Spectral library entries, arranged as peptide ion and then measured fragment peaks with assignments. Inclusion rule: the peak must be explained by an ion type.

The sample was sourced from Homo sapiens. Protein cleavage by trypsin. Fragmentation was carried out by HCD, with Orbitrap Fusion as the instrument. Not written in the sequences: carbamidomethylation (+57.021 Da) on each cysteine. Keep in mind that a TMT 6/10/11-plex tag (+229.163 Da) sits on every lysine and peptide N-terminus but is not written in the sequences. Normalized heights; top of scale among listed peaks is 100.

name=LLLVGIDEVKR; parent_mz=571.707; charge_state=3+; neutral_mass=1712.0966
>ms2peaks
[102.055,6] [imm. E]
[175.119,27] [y1]
[201.123,21] [internal-ID-CO]
[227.175,5] [internal-LL]
[229.118,17] [internal-ID]
[230.170,43] [cleaved tag]
[286.139,6] [internal-GID]
[315.259,11] [a1]
[316.226,18] [y3 2+]
[343.254,27] [b1]
[380.747,100] [y4 2+]
[438.262,4] [y5 2+]
[456.338,27] [b2]
[515.350,13] [y2-NH3]
[523.314,8] [y7 2+]
[565.704,10] [p-H2O 3+]
[569.423,37] [b3]
[614.418,7] [y3-NH3]
[629.391,19] [y9 2+]
[668.493,24] [b4]
[685.932,35] [y10 2+]
[725.513,36] [b5]
[742.475,24] [y4-H2O]
[769.996,17] [b10 2+]
[838.599,6] [b6]
[858.489,11] [y5-NH3]
[875.515,8] [y5]
[953.623,42] [b7]
[1045.617,19] [y7]
[1082.667,9] [b8]
[1144.687,7] [y8]
[1257.775,4] [y9]
Match probability: 99%